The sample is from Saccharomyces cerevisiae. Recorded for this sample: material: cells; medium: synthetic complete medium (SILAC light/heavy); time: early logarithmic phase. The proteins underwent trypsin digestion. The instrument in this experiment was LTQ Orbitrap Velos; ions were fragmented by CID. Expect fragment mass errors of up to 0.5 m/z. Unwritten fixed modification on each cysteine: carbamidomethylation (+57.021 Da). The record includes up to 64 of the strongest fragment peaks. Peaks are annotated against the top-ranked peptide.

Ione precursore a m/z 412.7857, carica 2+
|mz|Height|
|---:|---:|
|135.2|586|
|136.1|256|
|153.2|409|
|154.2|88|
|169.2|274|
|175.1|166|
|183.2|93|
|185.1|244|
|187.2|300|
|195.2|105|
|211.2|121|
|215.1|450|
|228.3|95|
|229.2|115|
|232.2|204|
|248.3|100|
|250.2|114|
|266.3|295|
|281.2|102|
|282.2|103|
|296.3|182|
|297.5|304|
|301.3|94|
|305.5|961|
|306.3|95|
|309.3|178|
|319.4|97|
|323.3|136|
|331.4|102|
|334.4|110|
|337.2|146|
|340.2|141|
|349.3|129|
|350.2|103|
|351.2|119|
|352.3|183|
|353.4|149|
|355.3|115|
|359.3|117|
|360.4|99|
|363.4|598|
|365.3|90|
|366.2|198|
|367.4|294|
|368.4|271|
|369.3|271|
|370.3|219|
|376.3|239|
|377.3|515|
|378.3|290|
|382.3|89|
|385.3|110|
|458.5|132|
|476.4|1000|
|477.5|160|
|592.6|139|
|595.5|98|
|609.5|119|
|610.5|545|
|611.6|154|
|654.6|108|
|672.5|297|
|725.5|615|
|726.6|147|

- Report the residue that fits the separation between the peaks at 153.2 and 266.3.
  Gap 113.1: leucine or isoleucine (L/I), residue mass 113.1.

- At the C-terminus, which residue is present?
  Residue: lysine (K).

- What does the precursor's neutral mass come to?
  Neutral mass: 823.557 Da; formula: (m/z − 1.00728) × 2.

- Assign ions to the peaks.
  153.2: y1 +K[+6.0201], 266.3: y2 +L, 476.4: y4 +PL, 610.5: y5 +K[+6.0201], 725.5: y6 +D, 363.4: y6^2, 215.1: b2 +VD, 349.3: b3 +K[+6.0201], 672.5: b6 +PLL, 135.2: y1-H2O, 248.3: y2-H2O, 187.2: a2, 477.5: y4 13C, 611.6: y5 13C, 726.6: y6 13C

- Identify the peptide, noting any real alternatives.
  VDK[+6.0201]PLLK[+6.0201]
P(correct): 99%
Other possibilities: none in contention